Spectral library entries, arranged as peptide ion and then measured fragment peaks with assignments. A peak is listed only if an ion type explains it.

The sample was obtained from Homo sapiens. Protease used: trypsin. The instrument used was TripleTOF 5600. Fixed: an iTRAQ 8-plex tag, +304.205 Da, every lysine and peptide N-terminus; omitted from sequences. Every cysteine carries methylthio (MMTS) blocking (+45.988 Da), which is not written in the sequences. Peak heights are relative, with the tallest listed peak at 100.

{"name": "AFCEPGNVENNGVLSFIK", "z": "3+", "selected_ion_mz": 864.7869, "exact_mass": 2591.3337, "peakList": [[451.317, 100, "y_1"], [801.367, 84, "b_4"], [798.500, 57, "y_4"], [376.253, 48, "b_1"], [911.596, 46, "y_5"], [564.406, 38, "y_2"], [1168.532, 38, "b_8"], [1582.690, 30, "b_12"], [1069.456, 29, "b_7"], [672.320, 28, "b_3"], [711.461, 28, "y_3"], [523.328, 24, "b_2"], [495.317, 16, "a_2"], [172.073, 9, "internal GN"], [1067.663, 8, "y_7"]]}
Reliability: 99%